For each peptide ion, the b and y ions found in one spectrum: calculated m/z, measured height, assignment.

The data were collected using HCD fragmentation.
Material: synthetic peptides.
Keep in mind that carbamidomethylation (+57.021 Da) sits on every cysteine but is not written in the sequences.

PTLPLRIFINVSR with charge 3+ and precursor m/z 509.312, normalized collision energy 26
175.119 18 y1
181.113 5 y3++
199.108 164 b2
262.151 3 y2
312.192 39 b3
339.719 10 b6++
361.219 4 y3
396.261 5 b7++
469.795 13 b8++
475.262 33 y4
526.337 10 b9++
559.346 18 y9++
583.358 11 b10++
588.346 24 y5
607.872 999 y10++
664.414 624 y11++
714.938 663 y12++
735.415 13 y6
848.499 11 y7
938.582 10 b8

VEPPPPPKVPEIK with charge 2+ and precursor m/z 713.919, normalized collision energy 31
147.113 29 y1
229.118 59 b2
260.197 71 y2
326.171 12 b3
405.758 12 y7++
454.284 71 y8++
486.292 46 y4
502.811 300 y9++
551.337 287 y10++
585.361 5 y5
599.863 999 y11++
664.385 11 y12++
810.508 30 y7
842.477 12 b8
907.561 60 y8
1004.614 189 y9
1101.667 88 y10
1167.641 5 b11
1198.719 32 y11

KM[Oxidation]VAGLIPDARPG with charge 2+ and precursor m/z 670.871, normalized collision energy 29
173.092 53 y2
276.138 168 b2
329.193 20 y3
365.220 24 b7++
375.206 117 b3
400.230 999 y4
446.243 117 b4
503.265 41 b5
515.257 22 y5
584.829 95 b11++
606.824 46 y12++
612.310 795 y6
616.349 130 b6
633.355 14 b12++
725.394 296 y7
729.433 267 b7
838.478 89 y8
895.500 449 y9
941.512 184 b9
966.537 430 y10
1065.605 432 y11
1212.641 120 y12

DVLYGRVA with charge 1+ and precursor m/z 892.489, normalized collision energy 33
189.123 48 y2
215.103 423 b2
328.187 583 b3
345.224 58 y3
402.246 100 y4
491.250 83 b4
548.271 108 b5
565.309 87 y5
678.393 78 y6
704.373 433 b6
777.462 999 y7
803.441 88 b7

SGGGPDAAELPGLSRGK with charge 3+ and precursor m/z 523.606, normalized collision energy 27
145.061 287 b2
147.113 4 y1
202.082 127 b3
204.134 10 y2
224.137 2 y4++
259.104 176 b4
280.679 5 y5++
309.190 6 y6++
356.156 8 b5
357.716 840 y7++
360.235 8 y3
414.259 110 y8++
447.267 66 y4
471.183 28 b6
478.780 51 y9++
514.298 213 y10++
542.221 53 b7
549.817 192 y11++
560.352 31 y5
607.330 159 y12++
613.258 55 b8
617.373 155 y6
655.857 876 y13++
683.341 12 b15++
684.367 393 y14++
712.878 961 y15++
714.426 999 y7
741.389 361 y16++
742.300 236 b9
827.510 88 y8
855.384 52 b10
956.552 62 y9
1009.458 5 b12
1027.589 43 y10
1098.627 14 y11
1213.654 8 y12

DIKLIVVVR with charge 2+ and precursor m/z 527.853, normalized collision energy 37
175.119 162 y1
229.118 30 b2
274.187 36 y2
357.213 29 b3
373.256 87 y3
413.797 164 y7++
470.297 131 b4
472.324 350 y4
583.381 12 b5
585.408 849 y5
682.450 9 b6
698.492 999 y6
781.518 3 b7
826.587 307 y7

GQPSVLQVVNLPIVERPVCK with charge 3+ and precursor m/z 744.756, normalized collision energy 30
147.113 64 y1
186.087 564 b2
307.143 41 y2
503.265 36 y4
549.310 407 y9++
605.852 68 y10++
659.366 52 y5
662.874 133 y11++
712.408 316 y12++
761.942 323 y13++
825.972 336 y14++
882.514 470 y15++
887.477 152 y7
932.048 203 y16++
975.564 141 y17++
1024.090 999 y18++
1097.614 973 y9
1210.698 55 y10
1324.741 217 y11
1423.809 131 y12
1522.877 44 y13

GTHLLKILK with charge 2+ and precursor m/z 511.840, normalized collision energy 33
147.113 995 y1
159.076 71 b2
260.197 999 y2
296.135 599 b3
325.703 18 b6++
373.281 204 y3
382.245 109 b7++
409.219 496 b4
432.805 904 y7++
438.787 43 b8++
483.329 76 y8++
501.376 161 y4
522.303 382 b5
614.460 478 y5
650.398 215 b6
727.544 518 y6
763.482 301 b7
864.603 103 y7
876.567 166 b8

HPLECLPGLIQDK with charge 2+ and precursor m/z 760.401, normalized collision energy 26
147.113 118 y1
235.119 801 b2
262.140 168 y2
348.203 53 b3
390.198 173 y3
452.721 21 b8++
477.246 51 b4
503.282 134 y4
509.263 36 b9++
522.281 25 y9++
565.805 7 b10++
616.366 12 y5
637.276 38 b5
673.388 34 y6
691.871 999 y12++
750.360 171 b6
770.441 453 y7
847.413 7 b7
883.525 70 y8
904.435 47 b8
1017.519 125 b9
1043.555 112 y9
1130.603 135 b10
1172.598 179 y10
1258.661 55 b11
1285.682 477 y11
1373.688 65 b12
1382.735 144 y12

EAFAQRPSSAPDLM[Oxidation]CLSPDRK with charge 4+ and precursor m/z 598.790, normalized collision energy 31
147.113 63 y1
152.111 11 y2++
201.087 217 b2
258.150 48 y4++
301.666 61 y5++
303.214 205 y2
348.155 37 b3
418.241 18 y3
438.224 87 y7++
449.885 231 y11+++
511.742 118 y8++
515.294 439 y4
563.936 37 y15+++
568.284 229 y9++
602.326 555 y5
615.970 343 y16+++
625.797 95 y10++
629.297 31 b12++
658.656 698 y17+++
674.323 808 y11++
682.335 999 y18+++
715.410 184 y6
731.358 572 y19+++
755.037 64 y20+++
845.400 212 y15++
875.440 244 y7
1022.476 61 y8

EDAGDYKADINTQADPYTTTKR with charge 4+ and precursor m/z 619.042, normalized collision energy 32
175.119 179 y1
245.077 201 b2
253.158 22 y4++
303.682 73 y5++
404.262 91 y3
427.886 27 y11+++
433.740 999 y7++
491.254 259 y8++
505.309 212 y4
526.772 206 y9++
590.801 95 y10++
606.357 474 y5
608.315 32 y16+++
641.325 144 y11++
698.347 56 y12++
720.019 59 y19+++
769.420 156 y6
812.402 39 y14++
866.473 854 y7
965.385 45 b9
981.500 178 y8
1052.537 172 y9